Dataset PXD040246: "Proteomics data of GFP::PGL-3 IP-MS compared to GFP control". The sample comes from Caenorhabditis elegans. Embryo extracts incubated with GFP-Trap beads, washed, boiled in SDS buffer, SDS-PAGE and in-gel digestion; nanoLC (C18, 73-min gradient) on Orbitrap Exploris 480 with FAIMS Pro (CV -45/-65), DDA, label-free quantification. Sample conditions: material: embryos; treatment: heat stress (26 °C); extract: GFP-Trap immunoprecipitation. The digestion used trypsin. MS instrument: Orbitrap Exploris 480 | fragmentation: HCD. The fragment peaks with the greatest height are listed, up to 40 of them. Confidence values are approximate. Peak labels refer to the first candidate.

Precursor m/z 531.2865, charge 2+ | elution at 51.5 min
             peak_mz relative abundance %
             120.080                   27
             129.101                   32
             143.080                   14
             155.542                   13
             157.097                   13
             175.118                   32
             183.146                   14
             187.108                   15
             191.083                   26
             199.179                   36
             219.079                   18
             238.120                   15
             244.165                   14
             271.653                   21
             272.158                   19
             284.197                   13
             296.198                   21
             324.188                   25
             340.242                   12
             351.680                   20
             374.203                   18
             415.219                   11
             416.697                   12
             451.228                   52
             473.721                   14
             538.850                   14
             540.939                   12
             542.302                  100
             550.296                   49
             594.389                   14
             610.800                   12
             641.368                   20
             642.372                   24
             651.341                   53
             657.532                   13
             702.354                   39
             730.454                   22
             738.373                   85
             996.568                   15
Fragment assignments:
175.118: y1
451.228: y3
550.296: y4
651.341: y5
738.373: y6
324.188: b3
296.198: a3
120.080: imm(F)
Sequences that fit:
1. [Gln->pyro-Glu]-QLVSTVFER: near certain
Modified residues: cyclisation to pyroglutamate on the N-terminus
Calculated mass: 1060.5553 Da
Mass error: +3.0 ppm
Species: Caenorhabditis elegans
Residues the ladder does not order: Q1-V3, F7-E8